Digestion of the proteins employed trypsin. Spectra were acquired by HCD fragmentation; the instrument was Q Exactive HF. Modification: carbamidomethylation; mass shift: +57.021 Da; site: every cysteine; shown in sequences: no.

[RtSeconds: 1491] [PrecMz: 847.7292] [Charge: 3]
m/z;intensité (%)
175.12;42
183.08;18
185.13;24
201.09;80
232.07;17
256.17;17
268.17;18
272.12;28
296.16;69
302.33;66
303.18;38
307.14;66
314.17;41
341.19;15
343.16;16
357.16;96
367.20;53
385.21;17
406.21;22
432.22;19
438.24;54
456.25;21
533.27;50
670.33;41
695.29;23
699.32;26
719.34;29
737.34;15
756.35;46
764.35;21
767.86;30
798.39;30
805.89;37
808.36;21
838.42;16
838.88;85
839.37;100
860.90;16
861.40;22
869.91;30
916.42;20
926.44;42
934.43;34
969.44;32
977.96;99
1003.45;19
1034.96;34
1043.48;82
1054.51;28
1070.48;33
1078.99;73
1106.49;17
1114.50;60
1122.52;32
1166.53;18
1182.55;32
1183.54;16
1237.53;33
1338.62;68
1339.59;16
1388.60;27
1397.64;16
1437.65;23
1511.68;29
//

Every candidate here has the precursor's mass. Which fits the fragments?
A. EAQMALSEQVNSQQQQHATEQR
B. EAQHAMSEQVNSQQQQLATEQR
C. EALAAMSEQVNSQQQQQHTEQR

Answer: C
b and y ions matched in the spectrum: 6 for A, 6 for B and 24 for C.

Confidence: secure, 99%
Assignments:
175.12  y1+
183.08  b2-H2O+
185.13  int(AL)
201.09  b2+
256.17  int(ALA)
296.16  b3-H2O+
303.18  y2+
314.17  b3+
367.20  b4-H2O+
385.21  b4+
432.22  y3+
438.24  b5-H2O+
456.25  b5+
533.27  y4+
670.33  y5+
699.32  y11++
756.35  y12++
798.39  y6+
805.89  y13++
860.90  y14-H2O++
861.40  y14-NH3++
869.91  y14++
926.44  y7+
934.43  y15++
969.44  y16-NH3++
977.96  y16++
1034.96  y17-NH3++
1043.48  y17++
1054.51  y8+
1070.48  y18-NH3++
1078.99  y18++
1114.50  y19++
1182.55  y9+
1397.64  y11+
1511.68  y12+